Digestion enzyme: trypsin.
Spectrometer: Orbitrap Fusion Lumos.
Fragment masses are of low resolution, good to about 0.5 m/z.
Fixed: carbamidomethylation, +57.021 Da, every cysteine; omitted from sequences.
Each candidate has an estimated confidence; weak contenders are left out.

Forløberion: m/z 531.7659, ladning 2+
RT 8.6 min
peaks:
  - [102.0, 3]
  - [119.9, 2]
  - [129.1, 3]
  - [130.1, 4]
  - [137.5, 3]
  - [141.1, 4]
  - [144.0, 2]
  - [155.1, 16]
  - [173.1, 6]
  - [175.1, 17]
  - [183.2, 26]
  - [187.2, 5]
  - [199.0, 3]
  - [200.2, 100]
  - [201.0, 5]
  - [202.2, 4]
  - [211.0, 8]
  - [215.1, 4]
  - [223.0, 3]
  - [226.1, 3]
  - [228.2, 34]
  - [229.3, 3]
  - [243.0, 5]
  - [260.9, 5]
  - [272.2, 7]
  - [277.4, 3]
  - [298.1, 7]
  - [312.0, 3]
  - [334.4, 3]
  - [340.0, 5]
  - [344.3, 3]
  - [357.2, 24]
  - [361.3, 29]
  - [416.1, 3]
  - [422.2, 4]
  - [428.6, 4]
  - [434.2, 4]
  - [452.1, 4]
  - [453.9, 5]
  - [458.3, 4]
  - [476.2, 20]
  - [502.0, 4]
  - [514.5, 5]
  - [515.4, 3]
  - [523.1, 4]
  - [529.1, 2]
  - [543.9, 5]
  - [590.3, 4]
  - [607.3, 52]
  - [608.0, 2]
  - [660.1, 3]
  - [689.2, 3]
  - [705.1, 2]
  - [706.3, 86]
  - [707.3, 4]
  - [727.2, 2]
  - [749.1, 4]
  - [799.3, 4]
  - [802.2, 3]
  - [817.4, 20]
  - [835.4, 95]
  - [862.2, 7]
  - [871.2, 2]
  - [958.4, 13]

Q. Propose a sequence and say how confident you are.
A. NLEVMDSVR [secure, 99%]

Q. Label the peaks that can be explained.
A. y1 = 175.1; y3 = 361.3; y4 = 476.2; y5 = 607.3; y6 = 706.3; y7 = 835.4; b2 = 228.2; b3 = 357.2; y4-18 = 458.3; y5-17 = 590.3; y7-18 = 817.4; b2-17 = 211.0; a2 = 200.2; y6 M+1 = 707.3

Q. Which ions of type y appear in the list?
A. y1, y3, y4, y5, y6 and y7.

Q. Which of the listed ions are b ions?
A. b2 and b3.

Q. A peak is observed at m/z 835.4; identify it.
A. m/z 835.4 corresponds to y7, i.e. the last 7 residues (EVMDSVR), charge 1+.